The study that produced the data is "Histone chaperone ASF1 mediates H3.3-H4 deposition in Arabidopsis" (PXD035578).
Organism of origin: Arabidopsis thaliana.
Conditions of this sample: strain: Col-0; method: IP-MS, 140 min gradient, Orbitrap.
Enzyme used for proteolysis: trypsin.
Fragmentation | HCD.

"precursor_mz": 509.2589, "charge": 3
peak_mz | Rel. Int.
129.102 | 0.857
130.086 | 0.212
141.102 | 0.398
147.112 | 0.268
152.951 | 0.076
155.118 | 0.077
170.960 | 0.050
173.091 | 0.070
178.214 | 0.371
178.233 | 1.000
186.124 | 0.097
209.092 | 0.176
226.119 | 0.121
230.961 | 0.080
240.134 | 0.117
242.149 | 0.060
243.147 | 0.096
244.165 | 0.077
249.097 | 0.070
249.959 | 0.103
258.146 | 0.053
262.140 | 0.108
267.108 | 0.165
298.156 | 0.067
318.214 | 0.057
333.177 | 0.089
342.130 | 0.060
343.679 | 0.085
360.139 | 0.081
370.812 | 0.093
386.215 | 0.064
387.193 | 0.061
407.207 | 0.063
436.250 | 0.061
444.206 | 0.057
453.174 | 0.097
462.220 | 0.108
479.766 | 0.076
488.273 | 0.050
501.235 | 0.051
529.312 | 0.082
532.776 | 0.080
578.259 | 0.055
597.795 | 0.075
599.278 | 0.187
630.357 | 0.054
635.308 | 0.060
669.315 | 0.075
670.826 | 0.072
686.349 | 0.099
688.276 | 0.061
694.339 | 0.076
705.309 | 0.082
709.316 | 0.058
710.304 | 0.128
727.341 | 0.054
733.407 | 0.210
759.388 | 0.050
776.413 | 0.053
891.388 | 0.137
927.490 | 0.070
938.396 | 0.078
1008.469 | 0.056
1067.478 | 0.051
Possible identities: {"[Carbamidomethyl]-KAGKEDIQHEADK": 0.60, "K[Carbamidomethyl]AGKEDIQHEADK": 0.30}
The doubt is over which residue is modified.
Measured neutral mass: 1524.755 Da
Fragment matches (best match): y1-H2O at 129.102, y1-NH3 at 130.086, y1 at 147.112, b1 at 186.124, b2-NH3 at 240.134, y2 at 262.140, y3 at 333.177, b6 2+ at 343.679, y4-H2O at 444.206, internal HEAD at 453.174, y4 at 462.220, b9 2+ at 532.776, y10-H2O 2+ at 597.795, y5 at 599.278, y11 2+ at 635.308, b6-NH3 at 669.315, y12 2+ at 670.826, b6 at 686.349, y6-NH3 at 710.304, y6 at 727.341, b8 at 927.490